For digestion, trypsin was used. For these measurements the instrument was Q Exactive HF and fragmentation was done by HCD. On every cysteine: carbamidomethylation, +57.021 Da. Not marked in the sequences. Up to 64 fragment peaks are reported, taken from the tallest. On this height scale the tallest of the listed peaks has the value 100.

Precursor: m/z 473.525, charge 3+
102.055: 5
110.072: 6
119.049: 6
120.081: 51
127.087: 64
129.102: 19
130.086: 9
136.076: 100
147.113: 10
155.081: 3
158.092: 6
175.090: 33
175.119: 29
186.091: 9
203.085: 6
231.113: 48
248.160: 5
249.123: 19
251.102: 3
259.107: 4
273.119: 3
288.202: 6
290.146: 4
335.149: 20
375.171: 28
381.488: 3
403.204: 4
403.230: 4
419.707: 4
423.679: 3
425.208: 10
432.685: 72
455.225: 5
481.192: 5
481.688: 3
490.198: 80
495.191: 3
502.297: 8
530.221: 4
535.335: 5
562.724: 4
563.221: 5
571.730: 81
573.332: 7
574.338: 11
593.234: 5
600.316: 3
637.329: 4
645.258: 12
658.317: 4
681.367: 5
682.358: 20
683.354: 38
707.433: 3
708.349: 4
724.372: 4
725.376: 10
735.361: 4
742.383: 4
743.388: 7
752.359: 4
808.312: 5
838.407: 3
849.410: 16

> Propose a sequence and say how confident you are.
{"EFYDDREECR": "99%"}

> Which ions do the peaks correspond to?
- 136.076: imm. Y
- 571.730: y(8) 2+
- 490.198: y(7) 2+
- 432.685: y(6) 2+
- 120.081: imm. F
- 175.119: y(1)
- 375.171: y(5) 2+
- 335.149: y(2)
- 249.123: a(2)
- 645.258: y(9) 2+
- 158.092: y(1)-NH3
- 593.234: y(4)
- 563.221: y(8)-NH3 2+
- 481.192: y(7)-H2O 2+
- 102.055: a(1)
- 562.724: y(8)-H2O 2+
- 530.221: internal DREE
- 259.107: b(2)-H2O
- 423.679: y(6)-H2O 2+
- 481.688: y(7)-NH3 2+
- 381.488: y(8) 3+